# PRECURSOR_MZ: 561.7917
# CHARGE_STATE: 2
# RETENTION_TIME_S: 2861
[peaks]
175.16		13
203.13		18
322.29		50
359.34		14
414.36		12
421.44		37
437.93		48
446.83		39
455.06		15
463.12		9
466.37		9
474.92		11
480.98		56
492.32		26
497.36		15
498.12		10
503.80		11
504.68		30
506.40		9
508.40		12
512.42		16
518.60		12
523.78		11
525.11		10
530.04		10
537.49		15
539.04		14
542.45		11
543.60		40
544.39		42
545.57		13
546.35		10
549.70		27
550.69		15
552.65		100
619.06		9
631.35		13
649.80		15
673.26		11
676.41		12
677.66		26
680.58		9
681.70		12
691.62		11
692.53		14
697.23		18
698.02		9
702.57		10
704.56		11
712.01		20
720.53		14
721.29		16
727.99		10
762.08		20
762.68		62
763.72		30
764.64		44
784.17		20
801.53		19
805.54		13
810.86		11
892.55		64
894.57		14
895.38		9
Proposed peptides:
* VMQSNAAVFR [99%]
Elemental formula: C48H79N15O14S
Calculated monoisotopic mass: 1121.5652 Da
Precursor mass error: +3.3 ppm
Intensity explained: 37%
Cleavages seen: 8 of 9
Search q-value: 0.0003
Neutral mass: 1121.569 Da
Residues whose order the peaks leave open: N5-A6
Explained peaks: 175.16 is y1, 322.29 is y2, 421.44 is y3, 492.32 is y4, 677.66 is y6, 764.64 is y7, 892.55 is y8, 446.83 is y8++, 512.42 is y9++, 359.34 is b3, 631.35 is b6, 702.57 is b7, 801.53 is b8, 542.45 is b5-H2O, 203.13 is a2, 552.65 is parent-H2O++

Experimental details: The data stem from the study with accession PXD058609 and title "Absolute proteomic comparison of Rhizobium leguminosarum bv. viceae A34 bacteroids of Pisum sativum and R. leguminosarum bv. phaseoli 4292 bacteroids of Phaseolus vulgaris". The sample: material: root nodule bacteroids. Peptides were produced with trypsin as the protease. Fragmentation was carried out by CID, with LTQ Orbitrap as the instrument. Fragment masses are of low resolution, good to about 0.5 m/z.